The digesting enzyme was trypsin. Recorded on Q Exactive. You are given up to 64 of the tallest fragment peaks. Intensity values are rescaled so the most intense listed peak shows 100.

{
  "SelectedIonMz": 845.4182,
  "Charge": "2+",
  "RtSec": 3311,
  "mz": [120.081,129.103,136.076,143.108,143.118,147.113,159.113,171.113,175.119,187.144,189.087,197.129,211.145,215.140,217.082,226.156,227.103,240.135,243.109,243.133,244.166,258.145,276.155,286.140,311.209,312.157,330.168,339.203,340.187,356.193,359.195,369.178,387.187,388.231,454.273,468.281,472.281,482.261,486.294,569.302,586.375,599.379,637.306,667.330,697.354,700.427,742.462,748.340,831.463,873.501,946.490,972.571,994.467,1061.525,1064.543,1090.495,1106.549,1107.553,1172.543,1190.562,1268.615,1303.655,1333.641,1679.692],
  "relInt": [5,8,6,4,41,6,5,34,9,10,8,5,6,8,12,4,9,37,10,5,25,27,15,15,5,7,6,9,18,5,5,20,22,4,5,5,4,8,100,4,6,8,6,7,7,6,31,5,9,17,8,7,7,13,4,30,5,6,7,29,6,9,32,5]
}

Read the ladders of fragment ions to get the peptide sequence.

Neutral mass 1688.822 Da (precursor m/z 845.4182, 2+).

Here is the y series, read from the C-terminus and starting from water plus a proton (19.018):
y1 147.113: +128.095 = K
y2 276.155: +129.042 = E
y4 486.294: +210.139 = tentatively L/I + P, order unknown
y5 599.379: +113.085 = L/I
y6 700.427: +101.048 = T
y7 831.463: +131.036 = M
y8 946.490: +115.027 = D
y9 1061.525: +115.035 = D
y10 1190.562: +129.037 = E
y11 1303.655: +113.093 = L/I
From the last y ion to the whole peptide (MH+): 386.17 = a gap of unknown composition

b ions: N-terminus first, starting mass one proton (1.007):
b2 171.113: +170.106 = tentatively A + V, or G + L/I, order unknown
b3 286.140: +115.027 = D
b4 387.187: +101.047 = T

So far the sequence reads <gap 170.106>DTLEDDMTL<gap 210.139>EK, with masses in place of the unread parts. Leu and Ile weigh the same, so both are written L.

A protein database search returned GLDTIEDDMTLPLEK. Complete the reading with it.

Gap 170.106 -> GL (170.106)
Gap 210.139 -> PL (210.137)
Its calculated mass is 1688.818 Da, and the precursor gives 1688.822.

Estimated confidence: 0.99
Annotation:
mz,ion
129.103,y1-H2O
143.118,a2
147.113,y1
171.113,b2
187.144,int(TI-CO)
189.087,int(DT-CO)
197.129,int(TI-H2O)
211.145,int(LP)
215.140,int(TI)
217.082,int(DT)
243.133,int(IE)
258.145,a3
276.155,y2
286.140,b3
312.157,int(LDT-H2O)
330.168,int(LDT)
340.187,int(PLE)
359.195,a4
369.178,b4-H2O
387.187,b4
468.281,y4-H2O
482.261,b5-H2O
486.294,y4
599.379,y5
700.427,y6
831.463,y7
946.490,y8
1061.525,y9
1172.543,y10-H2O
1190.562,y10
1303.655,y11